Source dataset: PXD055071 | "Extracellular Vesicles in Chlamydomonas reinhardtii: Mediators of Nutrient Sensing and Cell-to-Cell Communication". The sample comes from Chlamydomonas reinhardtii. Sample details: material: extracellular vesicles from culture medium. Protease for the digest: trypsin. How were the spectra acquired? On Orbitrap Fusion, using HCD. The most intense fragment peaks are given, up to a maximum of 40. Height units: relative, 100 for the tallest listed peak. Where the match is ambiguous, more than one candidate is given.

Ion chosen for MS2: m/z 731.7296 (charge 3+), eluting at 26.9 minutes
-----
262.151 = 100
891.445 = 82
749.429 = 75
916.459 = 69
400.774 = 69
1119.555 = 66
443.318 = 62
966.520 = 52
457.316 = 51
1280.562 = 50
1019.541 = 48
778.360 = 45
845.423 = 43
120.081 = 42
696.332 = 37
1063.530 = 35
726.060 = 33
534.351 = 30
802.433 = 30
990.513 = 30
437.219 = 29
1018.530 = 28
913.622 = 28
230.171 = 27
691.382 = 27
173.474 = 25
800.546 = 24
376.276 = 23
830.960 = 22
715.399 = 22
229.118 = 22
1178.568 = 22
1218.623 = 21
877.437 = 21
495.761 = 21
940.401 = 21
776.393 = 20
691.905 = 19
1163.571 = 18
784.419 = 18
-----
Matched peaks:
- y2, 262.151
- y6, 696.332
- y8, 940.401
- y11, 1280.562
- b3, 800.546
- b3^2+, 400.774
- b4, 913.622
- b4^2+, 457.316
- b6^2+, 534.351
- b9^2+, 749.429
- b10^2+, 830.960
- b13^2+, 966.520
- precursor-NH3^3+, 726.060
- intact tag, 230.171
Candidates:
* (tmt)-K(tmt)VNLPGWEDYVGDSR - 0.99
Modified residues: a TMT 6/10/11-plex tag on the N-terminus and a TMT 6/10/11-plex tag on K1; Error: +1.7 ppm; Bonds covered: 7 of 14; Protein match: GH16 domain-containing protein (CHLRE_12g509200v5, A0A2K3D2P5); Taxon: Chlamydomonas reinhardtii; Measured neutral mass: 2192.167 Da; Specificity: one end was not made by the enzyme